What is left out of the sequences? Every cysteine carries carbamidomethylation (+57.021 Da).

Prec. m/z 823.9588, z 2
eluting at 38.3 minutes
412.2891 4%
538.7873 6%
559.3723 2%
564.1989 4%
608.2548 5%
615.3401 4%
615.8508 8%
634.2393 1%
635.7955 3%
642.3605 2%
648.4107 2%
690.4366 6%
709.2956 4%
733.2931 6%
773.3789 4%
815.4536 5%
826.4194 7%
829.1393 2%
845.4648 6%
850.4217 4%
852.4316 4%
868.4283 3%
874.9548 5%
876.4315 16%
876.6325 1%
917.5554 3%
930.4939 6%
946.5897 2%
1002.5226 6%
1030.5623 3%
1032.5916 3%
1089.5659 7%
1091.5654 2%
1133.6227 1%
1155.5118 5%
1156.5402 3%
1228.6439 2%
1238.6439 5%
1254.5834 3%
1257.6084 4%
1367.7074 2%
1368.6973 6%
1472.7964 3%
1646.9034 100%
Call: KVAIFSASIDTPIER
Match confidence: 50%
Alternatives: KVALFSASIDTPIER - 50%
Precursor neutral mass: 1645.903 Da
Fragment annotation, assuming the first:
| m/z | ion |
|---|---|
| 412.2891 | b4 |
| 615.3401 | y5 |
| 615.8508 | b12²⁺ |
| 815.4536 | prec-NH3²⁺ |
| 826.4194 | y7-NH3 |
| 917.5554 | b9 |
| 930.4939 | y8 |
| 1032.5916 | b10 |
| 1133.6227 | b11 |
| 1472.7964 | b14 |

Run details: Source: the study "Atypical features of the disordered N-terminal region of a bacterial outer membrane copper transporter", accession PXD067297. Taxon: Caulobacter vibrioides NA1000. The sample: strain: NA1000; medium: PYE. Proteins were cut into peptides with trypsin. Instrument used: timsTOF Pro.